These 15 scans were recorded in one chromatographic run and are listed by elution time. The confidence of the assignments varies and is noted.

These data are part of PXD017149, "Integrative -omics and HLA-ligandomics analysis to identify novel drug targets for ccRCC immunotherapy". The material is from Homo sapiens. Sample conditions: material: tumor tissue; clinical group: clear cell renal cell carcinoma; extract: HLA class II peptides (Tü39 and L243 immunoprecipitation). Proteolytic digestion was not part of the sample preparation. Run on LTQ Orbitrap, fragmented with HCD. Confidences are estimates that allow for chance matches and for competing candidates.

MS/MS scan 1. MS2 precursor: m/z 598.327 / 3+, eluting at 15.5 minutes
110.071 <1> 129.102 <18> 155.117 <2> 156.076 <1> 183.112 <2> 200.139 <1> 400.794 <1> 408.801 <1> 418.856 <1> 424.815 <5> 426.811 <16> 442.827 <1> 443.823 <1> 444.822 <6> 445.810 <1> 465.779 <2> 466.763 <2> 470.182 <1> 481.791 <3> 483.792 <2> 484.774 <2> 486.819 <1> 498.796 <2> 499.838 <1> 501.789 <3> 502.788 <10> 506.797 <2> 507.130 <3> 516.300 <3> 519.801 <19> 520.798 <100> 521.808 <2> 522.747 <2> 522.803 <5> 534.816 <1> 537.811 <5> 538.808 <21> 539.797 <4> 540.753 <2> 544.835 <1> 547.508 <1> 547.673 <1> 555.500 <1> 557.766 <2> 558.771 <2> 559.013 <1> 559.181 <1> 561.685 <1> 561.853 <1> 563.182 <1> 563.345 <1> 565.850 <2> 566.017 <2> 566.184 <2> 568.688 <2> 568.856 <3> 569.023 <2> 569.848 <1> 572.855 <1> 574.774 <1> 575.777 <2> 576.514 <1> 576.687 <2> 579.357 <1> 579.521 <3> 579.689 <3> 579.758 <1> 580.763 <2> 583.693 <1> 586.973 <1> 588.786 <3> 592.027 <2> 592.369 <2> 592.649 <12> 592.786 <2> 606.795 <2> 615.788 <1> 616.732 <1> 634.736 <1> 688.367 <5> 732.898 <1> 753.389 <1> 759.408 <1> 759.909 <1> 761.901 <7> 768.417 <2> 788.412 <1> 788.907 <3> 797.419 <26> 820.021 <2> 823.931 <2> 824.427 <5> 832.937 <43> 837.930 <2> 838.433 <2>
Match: KAAFSQEKSRRVKEE, probability 90%
Annotated peaks:
b2-NH3	183.112
b2	200.139
y8++	516.300
p-NH3+++	592.649
y11++	688.367
y12-NH3++	753.389
y12++	761.901
y13-H2O++	788.412
y13-NH3++	788.907
y13++	797.419
y14-H2O++	823.931
y14-NH3++	824.427
y14++	832.937

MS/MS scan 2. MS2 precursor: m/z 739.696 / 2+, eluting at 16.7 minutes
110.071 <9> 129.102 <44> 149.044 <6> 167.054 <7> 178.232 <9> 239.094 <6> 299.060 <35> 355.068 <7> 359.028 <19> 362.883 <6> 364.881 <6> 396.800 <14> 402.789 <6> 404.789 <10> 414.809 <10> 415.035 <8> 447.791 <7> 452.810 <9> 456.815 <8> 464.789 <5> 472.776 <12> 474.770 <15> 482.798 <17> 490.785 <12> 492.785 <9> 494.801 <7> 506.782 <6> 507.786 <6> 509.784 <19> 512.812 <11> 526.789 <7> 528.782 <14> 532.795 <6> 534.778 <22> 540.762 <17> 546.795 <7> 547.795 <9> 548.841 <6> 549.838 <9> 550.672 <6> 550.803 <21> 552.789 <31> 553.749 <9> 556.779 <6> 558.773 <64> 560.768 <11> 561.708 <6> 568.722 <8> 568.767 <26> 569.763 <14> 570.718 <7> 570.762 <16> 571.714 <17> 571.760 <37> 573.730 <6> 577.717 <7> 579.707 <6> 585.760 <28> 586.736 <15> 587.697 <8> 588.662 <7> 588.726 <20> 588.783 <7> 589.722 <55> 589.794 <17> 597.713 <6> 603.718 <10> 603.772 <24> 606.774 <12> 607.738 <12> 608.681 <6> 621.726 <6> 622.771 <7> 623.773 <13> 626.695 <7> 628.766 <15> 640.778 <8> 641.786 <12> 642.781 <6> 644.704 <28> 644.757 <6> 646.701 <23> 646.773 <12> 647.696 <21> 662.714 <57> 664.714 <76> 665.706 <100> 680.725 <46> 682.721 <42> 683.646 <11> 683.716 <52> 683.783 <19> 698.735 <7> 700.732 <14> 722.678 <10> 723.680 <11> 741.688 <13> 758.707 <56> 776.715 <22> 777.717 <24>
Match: no reliable match

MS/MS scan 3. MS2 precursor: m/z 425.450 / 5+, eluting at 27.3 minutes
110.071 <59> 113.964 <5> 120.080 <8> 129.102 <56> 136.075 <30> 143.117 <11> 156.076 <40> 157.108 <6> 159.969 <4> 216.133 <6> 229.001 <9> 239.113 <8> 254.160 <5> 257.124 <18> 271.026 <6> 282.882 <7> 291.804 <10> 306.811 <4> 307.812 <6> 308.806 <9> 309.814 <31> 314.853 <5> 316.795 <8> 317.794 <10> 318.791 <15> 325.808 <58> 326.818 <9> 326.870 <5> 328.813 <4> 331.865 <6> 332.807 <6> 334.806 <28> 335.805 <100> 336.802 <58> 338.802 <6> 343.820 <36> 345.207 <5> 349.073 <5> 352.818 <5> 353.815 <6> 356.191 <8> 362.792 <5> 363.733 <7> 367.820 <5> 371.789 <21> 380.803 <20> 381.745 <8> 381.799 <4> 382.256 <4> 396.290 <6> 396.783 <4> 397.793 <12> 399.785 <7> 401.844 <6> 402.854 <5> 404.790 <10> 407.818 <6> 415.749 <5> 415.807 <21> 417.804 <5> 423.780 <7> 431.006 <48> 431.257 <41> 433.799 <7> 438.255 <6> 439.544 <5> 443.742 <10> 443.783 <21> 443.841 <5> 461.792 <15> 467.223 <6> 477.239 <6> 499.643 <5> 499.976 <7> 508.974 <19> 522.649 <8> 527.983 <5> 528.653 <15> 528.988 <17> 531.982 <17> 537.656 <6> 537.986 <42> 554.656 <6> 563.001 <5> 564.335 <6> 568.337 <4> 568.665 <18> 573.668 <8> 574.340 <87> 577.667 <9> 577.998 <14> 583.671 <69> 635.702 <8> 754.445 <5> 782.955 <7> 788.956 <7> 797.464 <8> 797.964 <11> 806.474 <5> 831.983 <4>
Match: no reliable match

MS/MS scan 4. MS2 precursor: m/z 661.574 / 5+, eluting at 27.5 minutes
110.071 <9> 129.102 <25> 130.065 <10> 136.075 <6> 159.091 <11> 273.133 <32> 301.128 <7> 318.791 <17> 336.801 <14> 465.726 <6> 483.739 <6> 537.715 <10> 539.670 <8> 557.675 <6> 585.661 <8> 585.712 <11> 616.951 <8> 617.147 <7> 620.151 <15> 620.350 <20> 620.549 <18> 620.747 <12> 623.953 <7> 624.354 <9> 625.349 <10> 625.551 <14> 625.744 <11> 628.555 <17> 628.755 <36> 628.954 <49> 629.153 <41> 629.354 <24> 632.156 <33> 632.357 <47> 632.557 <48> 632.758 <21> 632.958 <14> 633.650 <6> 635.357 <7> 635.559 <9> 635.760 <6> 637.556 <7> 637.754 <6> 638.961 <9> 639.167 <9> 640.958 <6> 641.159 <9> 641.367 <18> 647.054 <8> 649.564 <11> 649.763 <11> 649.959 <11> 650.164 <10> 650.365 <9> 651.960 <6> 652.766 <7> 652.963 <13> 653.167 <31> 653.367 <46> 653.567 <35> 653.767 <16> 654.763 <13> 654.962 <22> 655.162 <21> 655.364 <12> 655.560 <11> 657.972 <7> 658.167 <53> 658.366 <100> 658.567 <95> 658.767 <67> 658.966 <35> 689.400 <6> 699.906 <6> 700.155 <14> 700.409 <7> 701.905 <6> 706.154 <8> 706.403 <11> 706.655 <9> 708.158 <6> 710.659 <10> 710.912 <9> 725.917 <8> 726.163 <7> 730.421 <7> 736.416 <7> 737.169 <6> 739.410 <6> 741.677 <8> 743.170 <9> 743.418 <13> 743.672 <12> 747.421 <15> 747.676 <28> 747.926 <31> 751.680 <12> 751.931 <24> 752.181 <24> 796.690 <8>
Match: none found

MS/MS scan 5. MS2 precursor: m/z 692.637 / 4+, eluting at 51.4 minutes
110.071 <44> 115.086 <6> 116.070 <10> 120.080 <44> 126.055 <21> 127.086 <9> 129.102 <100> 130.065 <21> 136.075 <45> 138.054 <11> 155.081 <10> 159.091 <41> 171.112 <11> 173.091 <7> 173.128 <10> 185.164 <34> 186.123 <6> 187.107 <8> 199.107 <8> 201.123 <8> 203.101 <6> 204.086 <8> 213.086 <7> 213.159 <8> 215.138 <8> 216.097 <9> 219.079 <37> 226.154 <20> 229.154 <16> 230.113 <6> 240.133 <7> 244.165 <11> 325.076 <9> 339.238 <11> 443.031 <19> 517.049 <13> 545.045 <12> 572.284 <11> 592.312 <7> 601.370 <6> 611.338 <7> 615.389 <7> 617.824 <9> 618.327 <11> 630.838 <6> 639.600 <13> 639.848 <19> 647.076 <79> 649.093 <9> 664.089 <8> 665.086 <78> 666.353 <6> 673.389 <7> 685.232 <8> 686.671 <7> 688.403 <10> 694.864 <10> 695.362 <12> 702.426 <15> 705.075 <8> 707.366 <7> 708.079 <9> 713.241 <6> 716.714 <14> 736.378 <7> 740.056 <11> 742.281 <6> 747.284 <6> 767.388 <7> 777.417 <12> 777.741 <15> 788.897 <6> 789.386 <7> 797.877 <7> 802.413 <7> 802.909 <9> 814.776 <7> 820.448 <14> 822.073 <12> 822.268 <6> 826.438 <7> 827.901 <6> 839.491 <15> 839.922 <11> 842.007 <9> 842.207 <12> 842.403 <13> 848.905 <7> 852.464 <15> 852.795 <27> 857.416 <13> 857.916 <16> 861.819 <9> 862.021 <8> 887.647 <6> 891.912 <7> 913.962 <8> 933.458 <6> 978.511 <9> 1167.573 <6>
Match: no peptide assigned

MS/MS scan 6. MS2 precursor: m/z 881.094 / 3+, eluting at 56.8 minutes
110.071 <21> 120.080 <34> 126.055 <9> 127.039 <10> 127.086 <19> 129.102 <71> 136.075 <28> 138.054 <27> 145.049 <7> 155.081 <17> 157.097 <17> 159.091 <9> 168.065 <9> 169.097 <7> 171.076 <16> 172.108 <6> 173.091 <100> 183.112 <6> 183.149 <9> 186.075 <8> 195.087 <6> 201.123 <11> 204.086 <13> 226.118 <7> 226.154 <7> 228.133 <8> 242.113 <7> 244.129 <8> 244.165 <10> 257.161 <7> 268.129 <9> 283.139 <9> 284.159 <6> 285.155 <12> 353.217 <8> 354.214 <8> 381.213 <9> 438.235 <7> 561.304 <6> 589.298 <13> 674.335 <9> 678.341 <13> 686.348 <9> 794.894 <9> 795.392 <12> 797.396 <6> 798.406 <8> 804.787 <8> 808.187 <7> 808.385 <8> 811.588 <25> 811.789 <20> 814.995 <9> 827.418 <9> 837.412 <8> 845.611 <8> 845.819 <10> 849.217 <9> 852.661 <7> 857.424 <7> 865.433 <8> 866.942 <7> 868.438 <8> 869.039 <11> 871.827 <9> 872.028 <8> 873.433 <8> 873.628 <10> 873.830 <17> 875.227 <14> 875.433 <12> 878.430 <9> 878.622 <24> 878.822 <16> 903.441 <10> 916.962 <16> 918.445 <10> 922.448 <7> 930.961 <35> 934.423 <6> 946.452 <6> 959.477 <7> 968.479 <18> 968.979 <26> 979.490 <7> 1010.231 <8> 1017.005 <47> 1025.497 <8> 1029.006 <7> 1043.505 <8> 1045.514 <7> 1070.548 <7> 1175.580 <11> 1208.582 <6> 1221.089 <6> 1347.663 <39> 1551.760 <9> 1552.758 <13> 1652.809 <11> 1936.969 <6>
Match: none found

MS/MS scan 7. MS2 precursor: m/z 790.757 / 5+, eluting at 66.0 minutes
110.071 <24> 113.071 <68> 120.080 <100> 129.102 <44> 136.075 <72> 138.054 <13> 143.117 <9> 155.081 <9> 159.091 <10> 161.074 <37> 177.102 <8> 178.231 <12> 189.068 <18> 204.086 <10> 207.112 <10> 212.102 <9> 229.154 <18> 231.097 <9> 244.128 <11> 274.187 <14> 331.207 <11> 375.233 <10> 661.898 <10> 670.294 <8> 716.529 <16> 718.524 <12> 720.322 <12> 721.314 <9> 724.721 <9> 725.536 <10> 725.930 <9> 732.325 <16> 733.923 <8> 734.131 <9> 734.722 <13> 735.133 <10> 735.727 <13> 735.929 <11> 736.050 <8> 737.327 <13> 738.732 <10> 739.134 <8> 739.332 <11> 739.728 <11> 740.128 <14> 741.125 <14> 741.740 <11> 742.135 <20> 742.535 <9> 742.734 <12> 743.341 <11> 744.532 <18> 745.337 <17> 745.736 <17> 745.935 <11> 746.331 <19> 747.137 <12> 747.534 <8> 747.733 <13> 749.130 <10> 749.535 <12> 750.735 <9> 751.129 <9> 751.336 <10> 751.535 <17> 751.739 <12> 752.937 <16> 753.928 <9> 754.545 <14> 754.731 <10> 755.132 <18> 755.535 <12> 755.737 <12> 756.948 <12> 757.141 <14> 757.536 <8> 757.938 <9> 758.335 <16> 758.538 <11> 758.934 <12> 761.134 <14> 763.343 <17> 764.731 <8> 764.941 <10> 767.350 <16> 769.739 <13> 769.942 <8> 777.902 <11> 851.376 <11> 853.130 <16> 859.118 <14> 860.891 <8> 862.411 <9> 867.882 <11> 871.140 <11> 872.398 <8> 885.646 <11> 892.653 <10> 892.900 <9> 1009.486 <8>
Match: unknown

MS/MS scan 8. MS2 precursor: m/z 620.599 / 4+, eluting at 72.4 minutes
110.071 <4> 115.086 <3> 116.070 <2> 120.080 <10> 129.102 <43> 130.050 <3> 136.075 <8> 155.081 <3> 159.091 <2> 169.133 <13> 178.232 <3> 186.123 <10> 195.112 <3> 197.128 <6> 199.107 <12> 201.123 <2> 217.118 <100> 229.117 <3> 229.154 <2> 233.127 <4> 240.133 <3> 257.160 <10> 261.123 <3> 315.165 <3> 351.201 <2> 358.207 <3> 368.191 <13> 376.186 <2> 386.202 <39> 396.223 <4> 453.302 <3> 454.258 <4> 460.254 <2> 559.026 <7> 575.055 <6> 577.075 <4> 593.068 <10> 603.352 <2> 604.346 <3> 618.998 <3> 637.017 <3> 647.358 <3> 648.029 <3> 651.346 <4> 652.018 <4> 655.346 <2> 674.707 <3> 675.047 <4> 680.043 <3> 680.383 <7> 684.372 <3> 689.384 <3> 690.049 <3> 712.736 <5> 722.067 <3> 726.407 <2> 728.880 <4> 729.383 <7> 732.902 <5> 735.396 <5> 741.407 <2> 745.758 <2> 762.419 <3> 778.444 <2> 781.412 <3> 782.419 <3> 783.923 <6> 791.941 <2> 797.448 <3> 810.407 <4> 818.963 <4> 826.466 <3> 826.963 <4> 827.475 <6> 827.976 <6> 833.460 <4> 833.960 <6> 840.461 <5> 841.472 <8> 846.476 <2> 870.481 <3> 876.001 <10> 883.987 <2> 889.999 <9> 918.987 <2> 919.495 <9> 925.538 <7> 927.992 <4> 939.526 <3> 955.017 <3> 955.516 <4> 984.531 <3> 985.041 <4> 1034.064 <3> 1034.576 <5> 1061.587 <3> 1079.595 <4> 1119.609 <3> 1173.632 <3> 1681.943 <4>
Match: PGLQIWRVEKFDLVPVPPNLY-(amid), probability 85%
Annotated peaks:
immonium F	120.080
immonium Y	136.075
b2	155.081
immonium W	159.091
b4	396.223
b10++	604.346
y6-NH3	684.372
b12++	735.396
b13++	791.941
b14++	841.472
b15++	889.999
b16++	939.526
y17-NH3++	1034.064
b9-H2O	1061.587
b9	1079.595
b14	1681.943

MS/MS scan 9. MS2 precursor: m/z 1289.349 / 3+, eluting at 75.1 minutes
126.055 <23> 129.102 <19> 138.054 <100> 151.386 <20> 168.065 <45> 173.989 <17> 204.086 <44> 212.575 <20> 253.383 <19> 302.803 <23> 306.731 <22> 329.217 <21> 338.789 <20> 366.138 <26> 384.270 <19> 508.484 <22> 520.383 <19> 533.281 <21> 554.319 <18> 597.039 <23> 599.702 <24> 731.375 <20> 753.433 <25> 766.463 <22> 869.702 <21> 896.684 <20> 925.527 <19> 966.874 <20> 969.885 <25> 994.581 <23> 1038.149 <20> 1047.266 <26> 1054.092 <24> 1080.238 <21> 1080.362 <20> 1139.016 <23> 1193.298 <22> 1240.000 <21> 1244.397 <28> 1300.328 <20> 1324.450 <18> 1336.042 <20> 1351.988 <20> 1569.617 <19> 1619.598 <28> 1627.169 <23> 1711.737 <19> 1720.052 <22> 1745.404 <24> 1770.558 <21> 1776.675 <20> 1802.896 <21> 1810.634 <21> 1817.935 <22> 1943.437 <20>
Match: no peptide assigned

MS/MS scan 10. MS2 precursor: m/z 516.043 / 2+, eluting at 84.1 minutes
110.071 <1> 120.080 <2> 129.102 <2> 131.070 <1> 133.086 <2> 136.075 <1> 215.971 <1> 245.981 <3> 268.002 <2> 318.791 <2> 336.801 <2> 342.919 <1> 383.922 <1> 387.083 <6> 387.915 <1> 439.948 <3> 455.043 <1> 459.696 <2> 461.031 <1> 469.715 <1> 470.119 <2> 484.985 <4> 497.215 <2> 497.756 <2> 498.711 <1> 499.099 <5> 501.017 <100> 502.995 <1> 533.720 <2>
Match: unassigned

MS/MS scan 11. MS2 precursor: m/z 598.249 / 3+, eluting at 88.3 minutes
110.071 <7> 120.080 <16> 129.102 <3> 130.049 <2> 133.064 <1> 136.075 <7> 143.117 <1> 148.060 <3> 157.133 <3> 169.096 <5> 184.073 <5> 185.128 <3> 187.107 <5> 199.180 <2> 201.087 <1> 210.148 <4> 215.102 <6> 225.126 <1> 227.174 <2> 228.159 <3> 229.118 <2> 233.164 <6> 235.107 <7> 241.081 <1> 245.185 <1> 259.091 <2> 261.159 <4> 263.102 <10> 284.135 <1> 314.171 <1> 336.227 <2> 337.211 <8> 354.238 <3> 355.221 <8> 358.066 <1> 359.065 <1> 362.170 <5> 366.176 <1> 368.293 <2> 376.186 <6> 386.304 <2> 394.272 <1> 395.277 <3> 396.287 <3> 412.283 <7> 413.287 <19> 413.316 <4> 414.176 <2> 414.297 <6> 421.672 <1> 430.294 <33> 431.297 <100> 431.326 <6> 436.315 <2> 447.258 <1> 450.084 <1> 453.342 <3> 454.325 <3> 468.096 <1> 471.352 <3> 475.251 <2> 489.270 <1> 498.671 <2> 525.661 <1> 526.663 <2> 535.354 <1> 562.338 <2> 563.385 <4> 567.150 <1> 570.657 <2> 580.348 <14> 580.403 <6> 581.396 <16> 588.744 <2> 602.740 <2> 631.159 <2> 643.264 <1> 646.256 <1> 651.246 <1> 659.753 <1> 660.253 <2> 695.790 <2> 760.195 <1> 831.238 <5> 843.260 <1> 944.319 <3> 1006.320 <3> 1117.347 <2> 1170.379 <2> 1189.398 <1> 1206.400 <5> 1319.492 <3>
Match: unknown

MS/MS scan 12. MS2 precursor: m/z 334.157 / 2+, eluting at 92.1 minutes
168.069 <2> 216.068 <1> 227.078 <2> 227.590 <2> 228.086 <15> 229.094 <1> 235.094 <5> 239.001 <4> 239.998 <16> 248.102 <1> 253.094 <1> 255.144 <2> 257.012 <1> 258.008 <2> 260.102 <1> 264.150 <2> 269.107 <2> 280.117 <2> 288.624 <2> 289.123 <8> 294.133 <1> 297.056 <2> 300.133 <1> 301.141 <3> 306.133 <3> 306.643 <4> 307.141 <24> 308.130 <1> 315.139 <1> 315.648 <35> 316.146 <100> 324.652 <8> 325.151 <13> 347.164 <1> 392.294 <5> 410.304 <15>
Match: none found

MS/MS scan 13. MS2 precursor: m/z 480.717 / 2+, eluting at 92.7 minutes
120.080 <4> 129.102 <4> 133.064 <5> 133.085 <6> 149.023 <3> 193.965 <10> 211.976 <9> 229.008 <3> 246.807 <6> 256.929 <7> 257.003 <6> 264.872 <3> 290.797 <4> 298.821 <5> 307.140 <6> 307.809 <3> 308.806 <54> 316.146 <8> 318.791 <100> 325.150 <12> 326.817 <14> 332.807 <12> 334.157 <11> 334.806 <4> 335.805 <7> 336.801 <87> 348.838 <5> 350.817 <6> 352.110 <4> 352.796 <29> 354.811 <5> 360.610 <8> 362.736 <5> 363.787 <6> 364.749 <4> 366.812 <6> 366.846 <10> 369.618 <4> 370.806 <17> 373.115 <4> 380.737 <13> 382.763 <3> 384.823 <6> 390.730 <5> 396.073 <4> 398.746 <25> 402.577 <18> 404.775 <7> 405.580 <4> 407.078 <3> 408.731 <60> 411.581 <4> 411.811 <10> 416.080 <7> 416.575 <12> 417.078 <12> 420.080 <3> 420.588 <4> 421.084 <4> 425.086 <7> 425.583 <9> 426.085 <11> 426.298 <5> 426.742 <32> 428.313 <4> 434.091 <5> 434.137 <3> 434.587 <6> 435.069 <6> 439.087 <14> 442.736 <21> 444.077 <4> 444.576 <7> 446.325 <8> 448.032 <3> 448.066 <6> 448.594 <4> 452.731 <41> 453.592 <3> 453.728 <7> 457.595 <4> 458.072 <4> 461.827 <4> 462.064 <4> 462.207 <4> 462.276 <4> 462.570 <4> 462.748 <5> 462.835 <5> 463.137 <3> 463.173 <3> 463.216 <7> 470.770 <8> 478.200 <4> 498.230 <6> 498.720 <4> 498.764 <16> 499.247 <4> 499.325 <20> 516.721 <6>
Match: no confident match

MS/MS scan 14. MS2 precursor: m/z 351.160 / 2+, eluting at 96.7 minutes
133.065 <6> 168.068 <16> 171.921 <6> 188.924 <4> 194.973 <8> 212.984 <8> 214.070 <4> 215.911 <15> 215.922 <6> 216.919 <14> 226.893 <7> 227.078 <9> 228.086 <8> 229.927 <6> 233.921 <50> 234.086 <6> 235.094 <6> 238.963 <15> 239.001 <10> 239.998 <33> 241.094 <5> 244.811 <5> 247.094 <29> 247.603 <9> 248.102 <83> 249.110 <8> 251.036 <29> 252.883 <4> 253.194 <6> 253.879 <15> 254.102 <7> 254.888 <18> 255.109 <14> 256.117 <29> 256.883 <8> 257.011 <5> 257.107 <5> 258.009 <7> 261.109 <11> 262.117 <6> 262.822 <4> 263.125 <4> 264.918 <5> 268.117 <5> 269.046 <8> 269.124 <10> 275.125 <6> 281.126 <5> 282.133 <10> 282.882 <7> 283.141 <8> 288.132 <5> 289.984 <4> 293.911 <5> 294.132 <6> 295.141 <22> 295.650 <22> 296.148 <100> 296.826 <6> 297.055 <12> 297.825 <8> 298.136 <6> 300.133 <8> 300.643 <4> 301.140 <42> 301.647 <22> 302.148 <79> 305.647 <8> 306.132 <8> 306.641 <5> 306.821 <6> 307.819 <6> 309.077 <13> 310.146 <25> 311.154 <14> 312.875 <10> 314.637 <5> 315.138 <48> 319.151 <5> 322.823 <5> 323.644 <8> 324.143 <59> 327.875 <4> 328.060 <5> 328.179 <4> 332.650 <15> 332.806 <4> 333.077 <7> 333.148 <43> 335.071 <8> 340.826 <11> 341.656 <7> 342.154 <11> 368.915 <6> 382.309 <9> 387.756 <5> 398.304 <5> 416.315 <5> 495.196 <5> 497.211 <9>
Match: unidentified

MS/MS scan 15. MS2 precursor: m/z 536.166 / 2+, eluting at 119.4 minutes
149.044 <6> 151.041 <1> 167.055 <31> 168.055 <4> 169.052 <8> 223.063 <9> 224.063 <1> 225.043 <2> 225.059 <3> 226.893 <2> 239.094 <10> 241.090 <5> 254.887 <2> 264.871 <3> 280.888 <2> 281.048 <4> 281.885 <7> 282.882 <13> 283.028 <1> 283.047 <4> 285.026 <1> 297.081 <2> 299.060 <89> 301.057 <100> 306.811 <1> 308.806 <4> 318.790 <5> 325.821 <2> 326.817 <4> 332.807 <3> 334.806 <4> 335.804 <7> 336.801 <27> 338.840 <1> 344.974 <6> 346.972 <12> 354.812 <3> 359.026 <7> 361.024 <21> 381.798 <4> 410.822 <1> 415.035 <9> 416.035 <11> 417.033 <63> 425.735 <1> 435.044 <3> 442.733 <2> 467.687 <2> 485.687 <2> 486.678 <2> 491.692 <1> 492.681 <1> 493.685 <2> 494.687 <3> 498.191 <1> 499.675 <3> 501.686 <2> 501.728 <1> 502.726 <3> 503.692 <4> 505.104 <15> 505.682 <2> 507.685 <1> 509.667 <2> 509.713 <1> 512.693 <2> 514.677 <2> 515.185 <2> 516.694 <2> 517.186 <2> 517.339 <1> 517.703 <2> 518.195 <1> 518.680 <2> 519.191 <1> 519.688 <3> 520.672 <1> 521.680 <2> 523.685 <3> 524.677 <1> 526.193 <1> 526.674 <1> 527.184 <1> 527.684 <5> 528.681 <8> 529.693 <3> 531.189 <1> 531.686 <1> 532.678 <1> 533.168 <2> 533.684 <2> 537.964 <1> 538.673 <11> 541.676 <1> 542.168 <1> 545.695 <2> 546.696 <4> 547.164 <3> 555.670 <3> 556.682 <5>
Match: none found